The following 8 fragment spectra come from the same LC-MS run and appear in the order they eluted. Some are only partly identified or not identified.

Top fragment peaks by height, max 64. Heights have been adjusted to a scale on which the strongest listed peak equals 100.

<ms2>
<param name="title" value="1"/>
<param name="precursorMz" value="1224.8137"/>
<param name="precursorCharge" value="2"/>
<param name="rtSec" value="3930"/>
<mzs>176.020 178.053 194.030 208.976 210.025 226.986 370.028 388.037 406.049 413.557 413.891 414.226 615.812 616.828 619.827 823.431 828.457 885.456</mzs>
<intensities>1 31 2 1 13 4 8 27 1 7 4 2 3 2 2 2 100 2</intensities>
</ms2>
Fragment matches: none made
Proposed sequence: none found

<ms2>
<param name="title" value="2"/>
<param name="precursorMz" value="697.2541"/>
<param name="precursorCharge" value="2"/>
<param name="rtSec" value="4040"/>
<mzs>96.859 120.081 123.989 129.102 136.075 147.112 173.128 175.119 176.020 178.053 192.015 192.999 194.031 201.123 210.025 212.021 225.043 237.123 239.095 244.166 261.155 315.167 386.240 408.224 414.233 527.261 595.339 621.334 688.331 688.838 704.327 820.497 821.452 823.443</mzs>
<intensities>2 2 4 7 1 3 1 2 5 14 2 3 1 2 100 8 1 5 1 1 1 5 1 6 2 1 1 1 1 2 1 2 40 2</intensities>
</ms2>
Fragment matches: none made
Proposed sequence: no confident match

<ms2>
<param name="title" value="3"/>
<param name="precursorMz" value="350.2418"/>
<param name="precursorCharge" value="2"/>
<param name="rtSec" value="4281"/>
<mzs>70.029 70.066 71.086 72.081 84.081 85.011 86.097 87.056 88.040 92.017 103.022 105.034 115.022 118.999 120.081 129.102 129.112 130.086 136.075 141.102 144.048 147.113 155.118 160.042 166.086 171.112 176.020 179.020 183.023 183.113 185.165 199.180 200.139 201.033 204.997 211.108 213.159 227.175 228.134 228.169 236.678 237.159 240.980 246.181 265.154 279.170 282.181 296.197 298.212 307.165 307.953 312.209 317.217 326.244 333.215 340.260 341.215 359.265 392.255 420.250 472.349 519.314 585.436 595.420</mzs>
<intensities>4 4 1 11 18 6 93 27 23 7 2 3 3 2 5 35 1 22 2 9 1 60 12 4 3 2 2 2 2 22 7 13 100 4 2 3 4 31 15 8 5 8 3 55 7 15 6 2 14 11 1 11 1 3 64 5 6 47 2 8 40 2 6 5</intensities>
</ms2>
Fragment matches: none made
Proposed sequence: no confident match

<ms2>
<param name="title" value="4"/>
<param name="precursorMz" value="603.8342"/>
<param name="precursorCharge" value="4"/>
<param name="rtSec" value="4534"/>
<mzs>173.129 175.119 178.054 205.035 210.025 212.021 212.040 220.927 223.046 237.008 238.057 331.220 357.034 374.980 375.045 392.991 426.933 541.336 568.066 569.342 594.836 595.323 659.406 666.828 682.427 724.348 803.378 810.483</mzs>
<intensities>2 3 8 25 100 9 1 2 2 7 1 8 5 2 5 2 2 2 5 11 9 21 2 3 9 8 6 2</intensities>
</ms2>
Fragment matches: none made
Proposed sequence: unidentified

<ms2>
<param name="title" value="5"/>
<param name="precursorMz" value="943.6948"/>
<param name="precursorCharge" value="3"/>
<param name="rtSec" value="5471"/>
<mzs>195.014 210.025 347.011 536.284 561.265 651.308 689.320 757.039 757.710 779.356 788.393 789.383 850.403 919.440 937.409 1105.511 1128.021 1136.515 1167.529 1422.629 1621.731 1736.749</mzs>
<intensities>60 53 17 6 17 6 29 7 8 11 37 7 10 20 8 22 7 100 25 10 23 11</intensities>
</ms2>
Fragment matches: none made
Proposed sequence: no peptide assigned

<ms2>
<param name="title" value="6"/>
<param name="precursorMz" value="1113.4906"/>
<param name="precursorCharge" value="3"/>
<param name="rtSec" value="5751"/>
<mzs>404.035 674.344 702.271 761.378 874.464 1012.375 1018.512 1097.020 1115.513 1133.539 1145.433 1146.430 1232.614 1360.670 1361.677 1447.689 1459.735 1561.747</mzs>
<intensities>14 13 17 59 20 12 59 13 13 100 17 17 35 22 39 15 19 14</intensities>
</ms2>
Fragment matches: none made
Proposed sequence: unidentified

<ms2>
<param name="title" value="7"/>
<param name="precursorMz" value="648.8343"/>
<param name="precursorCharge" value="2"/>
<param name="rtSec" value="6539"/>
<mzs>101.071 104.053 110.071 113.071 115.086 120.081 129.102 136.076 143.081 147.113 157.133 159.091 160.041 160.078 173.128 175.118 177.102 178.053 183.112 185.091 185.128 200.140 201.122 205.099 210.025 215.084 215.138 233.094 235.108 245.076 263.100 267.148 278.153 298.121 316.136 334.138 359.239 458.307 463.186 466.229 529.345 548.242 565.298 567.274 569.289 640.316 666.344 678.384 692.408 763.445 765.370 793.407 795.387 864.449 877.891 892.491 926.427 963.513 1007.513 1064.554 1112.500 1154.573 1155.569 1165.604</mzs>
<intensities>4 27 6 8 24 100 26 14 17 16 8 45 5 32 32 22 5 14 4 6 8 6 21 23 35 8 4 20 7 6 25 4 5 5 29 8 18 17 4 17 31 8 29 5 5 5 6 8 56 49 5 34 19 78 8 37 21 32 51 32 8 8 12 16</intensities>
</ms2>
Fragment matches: 147.113 [y(1)], 278.153 [y(2)], 466.229 [y(4)], 565.298 [y(5)], 678.384 [y(6)], 793.407 [y(7)], 864.449 [y(8)], 963.513 [y(9)], 1064.554 [y(10)], 1165.604 [y(11)], 233.094 [b(2)], 334.138 [b(3)], 129.102 [y(1)-H2O], 215.084 [b(2)-H2O], 316.136 [b(3)-H2O], 205.099 [a(2)], 640.316 [prec-NH3++], 104.053 [Imm-M]
Proposed sequence: MTTVADIVSTMK (90%)
Precursor mass error: +5.8 ppm
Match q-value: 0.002
Species: Pseudomonas aeruginosa

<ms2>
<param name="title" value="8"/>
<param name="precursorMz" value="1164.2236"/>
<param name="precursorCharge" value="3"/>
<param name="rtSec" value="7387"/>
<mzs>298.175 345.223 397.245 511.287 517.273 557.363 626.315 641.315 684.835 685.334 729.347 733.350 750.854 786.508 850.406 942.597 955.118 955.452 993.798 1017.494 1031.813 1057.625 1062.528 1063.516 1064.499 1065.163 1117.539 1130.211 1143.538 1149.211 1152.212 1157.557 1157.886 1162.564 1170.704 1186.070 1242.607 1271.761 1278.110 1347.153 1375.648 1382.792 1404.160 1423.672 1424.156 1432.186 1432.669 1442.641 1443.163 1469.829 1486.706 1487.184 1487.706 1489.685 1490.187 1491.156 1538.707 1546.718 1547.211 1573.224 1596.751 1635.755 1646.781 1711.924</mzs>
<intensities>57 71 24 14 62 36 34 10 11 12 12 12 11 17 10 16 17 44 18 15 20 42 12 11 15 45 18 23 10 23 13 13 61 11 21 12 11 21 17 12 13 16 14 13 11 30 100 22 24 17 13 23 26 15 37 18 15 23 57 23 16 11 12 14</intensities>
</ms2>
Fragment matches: none made
Proposed sequence: not identified

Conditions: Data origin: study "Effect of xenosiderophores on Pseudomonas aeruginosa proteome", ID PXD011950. Taxon: Pseudomonas aeruginosa PAO1. The study asks how Pseudomonas aeruginosa changes its proteome when it senses siderophores made by other microbes (xenosiderophores). PAO1 was grown under iron starvation with or without different xenosiderophores, and cell lysates were analysed by shotgun proteomics in biological triplicates. The digest was prepared with trypsin. Instrument for these spectra: Q Exactive.